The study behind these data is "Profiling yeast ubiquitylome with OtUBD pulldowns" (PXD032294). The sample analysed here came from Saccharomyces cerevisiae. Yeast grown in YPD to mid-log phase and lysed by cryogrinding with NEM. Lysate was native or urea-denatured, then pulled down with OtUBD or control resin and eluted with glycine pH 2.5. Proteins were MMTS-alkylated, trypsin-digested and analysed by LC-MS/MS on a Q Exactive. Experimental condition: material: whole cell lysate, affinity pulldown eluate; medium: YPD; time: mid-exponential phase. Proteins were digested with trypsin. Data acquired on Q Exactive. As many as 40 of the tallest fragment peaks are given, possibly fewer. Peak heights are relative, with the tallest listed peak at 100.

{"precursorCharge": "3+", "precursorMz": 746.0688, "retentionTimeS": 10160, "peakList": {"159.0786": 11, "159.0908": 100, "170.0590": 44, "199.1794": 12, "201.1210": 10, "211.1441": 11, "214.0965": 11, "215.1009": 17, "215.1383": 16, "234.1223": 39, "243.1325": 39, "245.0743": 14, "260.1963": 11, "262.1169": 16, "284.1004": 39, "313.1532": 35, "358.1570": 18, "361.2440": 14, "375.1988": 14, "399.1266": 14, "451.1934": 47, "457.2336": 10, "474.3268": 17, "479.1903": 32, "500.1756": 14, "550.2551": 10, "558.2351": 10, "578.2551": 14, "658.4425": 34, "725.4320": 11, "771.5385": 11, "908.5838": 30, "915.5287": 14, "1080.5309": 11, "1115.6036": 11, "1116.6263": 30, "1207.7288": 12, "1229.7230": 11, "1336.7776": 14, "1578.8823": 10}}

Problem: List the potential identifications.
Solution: WNDELELEDAIHIALLTLK
Reliability: almost certain, 99%

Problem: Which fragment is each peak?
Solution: immonium W at 159.0908, y2+ at 260.1963, b2-NH3+ at 284.1004, int. DEL at 358.1570, y3+ at 361.2440, b3-NH3+ at 399.1266, y4+ at 474.3268, y6+ at 658.4425, y13++ at 725.4320, y7+ at 771.5385, y8+ at 908.5838, y11+ at 1207.7288, y12+ at 1336.7776, y14+ at 1578.8823

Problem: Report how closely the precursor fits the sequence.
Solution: Calc. m/z 746.0668, error +2.6 ppm.